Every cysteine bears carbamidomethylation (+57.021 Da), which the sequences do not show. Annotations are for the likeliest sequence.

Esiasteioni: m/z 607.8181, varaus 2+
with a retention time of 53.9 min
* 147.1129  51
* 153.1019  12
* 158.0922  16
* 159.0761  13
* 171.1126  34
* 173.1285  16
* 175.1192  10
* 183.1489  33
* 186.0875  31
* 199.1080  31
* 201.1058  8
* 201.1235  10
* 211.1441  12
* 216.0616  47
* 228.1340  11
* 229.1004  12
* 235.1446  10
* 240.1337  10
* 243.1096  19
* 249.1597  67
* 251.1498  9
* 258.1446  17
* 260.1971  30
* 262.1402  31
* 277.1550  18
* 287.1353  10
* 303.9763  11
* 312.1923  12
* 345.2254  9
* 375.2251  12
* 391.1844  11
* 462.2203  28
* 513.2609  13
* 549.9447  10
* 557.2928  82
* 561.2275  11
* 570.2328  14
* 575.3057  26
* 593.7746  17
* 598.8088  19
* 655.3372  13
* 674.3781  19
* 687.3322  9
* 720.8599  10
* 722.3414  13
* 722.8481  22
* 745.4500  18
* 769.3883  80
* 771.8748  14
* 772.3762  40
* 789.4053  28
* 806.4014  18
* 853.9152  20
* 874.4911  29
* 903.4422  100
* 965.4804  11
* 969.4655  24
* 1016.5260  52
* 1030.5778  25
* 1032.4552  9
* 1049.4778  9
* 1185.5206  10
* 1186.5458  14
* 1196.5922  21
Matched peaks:
  147.1129 y1
  262.1402 y2
  391.1844 y3
  462.2203 y4
  575.3057 y5
  674.3781 y6
  789.4053 y7
  903.4422 y8
  1016.5260 y9
  557.2928 y10 2+
  199.1080 b2
  312.1923 b3
  772.3762 y7-NH3
  171.1126 a2
  598.8088 p-H2O 2+
Best hit: TPINDVLAEDK
Posterior probability: 99%
PTMs: none | Error: +2.2 ppm | Explained intensity: 39% | Protein match: Small ribosomal subunit protein mS22 (MRPS22, P82649) | Protein positions: 135-145 | Protein's organism: Bos taurus | Neutral mass: 1213.622 Da | Order taken from the database: none
Probable second peptide in the scan: NAGVEGSLIVEK, charge 2, m/z 608.33; its peaks: b2 186.0875, b3 243.1096, y3 375.2251, y7 745.4500, y8 874.4911, y10 1030.5778

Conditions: Biological source: Bos taurus. The sample: material: testes parenchyma. Digestion: trypsin. The fragmentation method was HCD, and the measurements were made on Q Exactive.